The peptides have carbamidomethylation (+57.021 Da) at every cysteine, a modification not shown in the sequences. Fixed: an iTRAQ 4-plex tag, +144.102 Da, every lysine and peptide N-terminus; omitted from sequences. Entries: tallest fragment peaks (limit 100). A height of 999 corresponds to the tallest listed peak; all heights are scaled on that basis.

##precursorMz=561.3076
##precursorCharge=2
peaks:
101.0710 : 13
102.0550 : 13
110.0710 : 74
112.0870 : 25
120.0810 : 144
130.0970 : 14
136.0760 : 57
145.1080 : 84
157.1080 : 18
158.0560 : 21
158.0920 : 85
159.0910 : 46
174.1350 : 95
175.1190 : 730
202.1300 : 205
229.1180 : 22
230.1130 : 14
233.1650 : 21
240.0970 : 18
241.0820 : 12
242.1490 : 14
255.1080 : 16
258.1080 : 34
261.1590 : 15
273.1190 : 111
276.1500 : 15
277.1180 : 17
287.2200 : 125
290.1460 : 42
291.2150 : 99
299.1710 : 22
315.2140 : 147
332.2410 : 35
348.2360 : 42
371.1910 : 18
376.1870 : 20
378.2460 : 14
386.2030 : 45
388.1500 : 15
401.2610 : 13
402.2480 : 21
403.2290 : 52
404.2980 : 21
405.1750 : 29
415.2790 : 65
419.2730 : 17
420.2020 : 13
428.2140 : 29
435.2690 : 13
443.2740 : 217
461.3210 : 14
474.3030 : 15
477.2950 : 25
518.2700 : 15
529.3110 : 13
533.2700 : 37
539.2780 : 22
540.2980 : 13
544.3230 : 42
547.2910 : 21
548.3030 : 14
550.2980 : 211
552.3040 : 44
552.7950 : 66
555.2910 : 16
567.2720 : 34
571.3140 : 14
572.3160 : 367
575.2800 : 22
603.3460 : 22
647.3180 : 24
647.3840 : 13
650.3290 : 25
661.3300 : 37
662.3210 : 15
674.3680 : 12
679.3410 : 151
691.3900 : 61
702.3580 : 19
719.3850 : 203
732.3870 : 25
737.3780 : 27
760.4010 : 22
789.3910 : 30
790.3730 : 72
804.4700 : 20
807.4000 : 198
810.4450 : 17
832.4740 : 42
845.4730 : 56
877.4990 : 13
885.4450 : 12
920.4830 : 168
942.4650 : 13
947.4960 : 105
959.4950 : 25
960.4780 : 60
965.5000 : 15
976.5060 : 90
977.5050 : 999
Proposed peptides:
1. GLQEFLDR (high, 99%)
Monoisotopic mass: 1120.5999 Da; Precursor error: +0.7 ppm; Share of listed intensity explained: 65%; Cleavages seen: 7 of 7; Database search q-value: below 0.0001; From protein: Nuclear pore complex protein Nup155 (Nup155, Q99P88); Protein positions: 716-723; Protein's organism: Mus musculus; Measured neutral mass: 1120.601 Da
Identified fragments: 101.0710 (Imm-Q) | 102.0550 (Imm-E) | 112.0870 (Imm-R-NH3) | 120.0810 (Imm-F) | 145.1080 (cleaved tag) | 157.1080 (y1-H2O) | 158.0920 (y1-NH3) | 174.1350 (a1) | 175.1190 (y1) | 202.1300 (b1) | 229.1180 (internal LD) | 230.1130 (internal QE-CO) | 233.1650 (internal FL-CO) | 240.0970 (internal QE-H2O) | 242.1490 (internal LQ) | 258.1080 (internal QE) | 261.1590 (internal FL) | 273.1190 (y2-NH3) | 277.1180 (internal EF) | 287.2200 (a2) | 290.1460 (y2) | 315.2140 (b2) | 371.1910 (internal LQE) | 376.1870 (internal FLD) | 386.2030 (y3-NH3) | 403.2290 (y3) | 405.1750 (internal QEF) | 415.2790 (a3) | 443.2740 (b3) | 533.2700 (y4-NH3) | 544.3230 (a4) | 550.2980 (y4) | 552.3040 (p-H2O++) | 552.7950 (p-NH3++) | 555.2910 (b4-NH3) | 572.3160 (b4) | 661.3300 (y5-H2O) | 662.3210 (y5-NH3) | 679.3410 (y5) | 691.3900 (a5) | 702.3580 (b5-NH3) | 719.3850 (b5) | 789.3910 (y6-H2O) | 790.3730 (y6-NH3) | 804.4700 (a6) | 807.4000 (y6) | 832.4740 (b6) | 920.4830 (y7) | 947.4960 (b7)

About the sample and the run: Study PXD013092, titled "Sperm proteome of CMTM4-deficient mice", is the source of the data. Derived from Mus musculus. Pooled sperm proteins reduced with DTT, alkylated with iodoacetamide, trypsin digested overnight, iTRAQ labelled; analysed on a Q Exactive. The sample: material: sperm; itraq mix: Cmtm4 knockout and wild type. Digestion: trypsin. What were the spectra measured on? Q Exactive.